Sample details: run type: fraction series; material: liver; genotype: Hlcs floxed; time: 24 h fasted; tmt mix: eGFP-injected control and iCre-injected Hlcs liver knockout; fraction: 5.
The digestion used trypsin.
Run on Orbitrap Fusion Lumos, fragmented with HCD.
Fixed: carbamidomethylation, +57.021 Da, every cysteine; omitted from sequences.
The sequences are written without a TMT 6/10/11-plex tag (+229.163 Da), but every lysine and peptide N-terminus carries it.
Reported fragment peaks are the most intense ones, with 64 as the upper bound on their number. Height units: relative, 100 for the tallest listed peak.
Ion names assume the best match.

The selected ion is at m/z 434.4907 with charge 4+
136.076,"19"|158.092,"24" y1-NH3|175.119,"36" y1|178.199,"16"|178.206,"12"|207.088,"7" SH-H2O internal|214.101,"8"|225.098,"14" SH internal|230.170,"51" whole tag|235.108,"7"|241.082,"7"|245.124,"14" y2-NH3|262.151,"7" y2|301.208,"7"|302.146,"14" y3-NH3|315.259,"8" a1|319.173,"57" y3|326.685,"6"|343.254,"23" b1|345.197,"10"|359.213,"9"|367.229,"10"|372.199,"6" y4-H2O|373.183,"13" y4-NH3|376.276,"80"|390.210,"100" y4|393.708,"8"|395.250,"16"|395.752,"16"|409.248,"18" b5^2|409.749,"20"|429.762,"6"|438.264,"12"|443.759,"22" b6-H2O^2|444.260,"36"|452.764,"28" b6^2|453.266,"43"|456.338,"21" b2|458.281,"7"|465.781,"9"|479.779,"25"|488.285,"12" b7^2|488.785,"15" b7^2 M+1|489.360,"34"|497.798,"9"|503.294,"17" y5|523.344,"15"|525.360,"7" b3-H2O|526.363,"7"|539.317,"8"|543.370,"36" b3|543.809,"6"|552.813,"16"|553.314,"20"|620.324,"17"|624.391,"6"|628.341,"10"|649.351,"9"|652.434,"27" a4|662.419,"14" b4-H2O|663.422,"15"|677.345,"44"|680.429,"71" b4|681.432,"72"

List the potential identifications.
{"LLSHHSAQELAGSR": "confident, 99%"}

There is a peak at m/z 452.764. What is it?
m/z 452.764, ion b6^2, the first 6 residues (LLSHHS), charge 2+.

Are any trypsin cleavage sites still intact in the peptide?
No, none.

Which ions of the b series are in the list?
b1, b2, b3, b4, b5, b6 and b7.

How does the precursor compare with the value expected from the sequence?
The calculated m/z is 434.4917, so the error is -2.2 ppm.